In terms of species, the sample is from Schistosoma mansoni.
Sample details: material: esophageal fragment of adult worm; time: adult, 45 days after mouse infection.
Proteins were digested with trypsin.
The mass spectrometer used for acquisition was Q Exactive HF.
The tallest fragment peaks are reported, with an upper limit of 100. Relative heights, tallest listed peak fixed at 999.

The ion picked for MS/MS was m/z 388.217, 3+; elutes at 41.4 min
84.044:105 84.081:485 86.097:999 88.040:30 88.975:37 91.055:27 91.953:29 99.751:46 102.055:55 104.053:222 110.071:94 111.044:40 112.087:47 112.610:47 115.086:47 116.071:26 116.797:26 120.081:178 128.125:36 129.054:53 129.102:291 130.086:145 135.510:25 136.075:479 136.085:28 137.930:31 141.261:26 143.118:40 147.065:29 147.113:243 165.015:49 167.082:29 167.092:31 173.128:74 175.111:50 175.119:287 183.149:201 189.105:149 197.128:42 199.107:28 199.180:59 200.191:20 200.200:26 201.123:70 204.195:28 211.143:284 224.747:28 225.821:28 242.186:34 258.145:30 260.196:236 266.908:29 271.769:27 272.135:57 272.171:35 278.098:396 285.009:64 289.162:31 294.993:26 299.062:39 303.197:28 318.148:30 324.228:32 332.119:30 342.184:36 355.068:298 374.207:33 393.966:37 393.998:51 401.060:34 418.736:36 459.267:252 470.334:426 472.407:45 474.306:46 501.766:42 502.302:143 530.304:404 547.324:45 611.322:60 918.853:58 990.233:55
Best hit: KYPLMAAVNR
Posterior probability: 95%
Other candidates: none found
Modified residues: none
Theoretical neutral mass: 1161.6328 Da
Intensity explained: 41%
Bonds covered: 5 of 9
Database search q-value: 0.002
Observed mass: 1161.629 Da
Peak identities: 84.081 [Imm-K-NH3] | 86.097 [Imm-L/I] | 104.053 [Imm-M] | 112.087 [Imm-R-NH3] | 136.075 [Imm-Y] | 175.119 [y(1)] | 272.135 [y(2)-NH3] | 289.162 [y(2)] | 342.184 [int(PLM)] | 374.207 [int(YPL)] | 459.267 [y(4)] | 474.306 [a(4)] | 502.302 [b(4)] | 530.304 [y(5)]